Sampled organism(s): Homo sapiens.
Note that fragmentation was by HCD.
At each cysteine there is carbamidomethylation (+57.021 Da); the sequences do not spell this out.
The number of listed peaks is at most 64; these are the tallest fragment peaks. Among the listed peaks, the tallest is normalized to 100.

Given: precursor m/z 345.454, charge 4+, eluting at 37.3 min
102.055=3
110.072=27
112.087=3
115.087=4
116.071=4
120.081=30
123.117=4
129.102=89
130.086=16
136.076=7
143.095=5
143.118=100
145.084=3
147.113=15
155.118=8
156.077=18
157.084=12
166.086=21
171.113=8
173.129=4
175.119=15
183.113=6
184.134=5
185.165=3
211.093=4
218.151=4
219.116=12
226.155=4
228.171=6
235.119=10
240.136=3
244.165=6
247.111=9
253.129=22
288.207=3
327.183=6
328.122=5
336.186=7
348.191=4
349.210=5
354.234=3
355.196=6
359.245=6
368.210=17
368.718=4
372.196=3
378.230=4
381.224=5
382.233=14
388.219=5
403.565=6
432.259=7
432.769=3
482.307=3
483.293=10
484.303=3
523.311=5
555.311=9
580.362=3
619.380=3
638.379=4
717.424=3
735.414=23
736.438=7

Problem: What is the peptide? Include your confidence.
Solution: {"GLVM[+15.9949]VKPGSIKPH": "99%"}

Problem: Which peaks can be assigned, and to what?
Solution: imm H = 110.072, a2 = 143.118, y1 = 156.077, b2 = 171.113, y2-18 = 235.119, y2 = 253.129, PGSI internal = 355.196, y7(2+) = 368.210, y3 = 381.224, y11(3+) = 403.565, y8(2+) = 432.259, PGSIK internal = 483.293, y10-64(2+) = 523.311, y10(2+) = 555.311, y7 = 735.414

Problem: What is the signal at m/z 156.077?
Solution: m/z 156.077: y1, the last residue (H), charge 1+.

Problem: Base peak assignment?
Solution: The signal at m/z 143.118 corresponds to a2, namely the first 2 residues (GL), charge 1+, minus CO.

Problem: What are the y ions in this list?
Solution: y1, y2, y3, y7, y8, y10 and y11.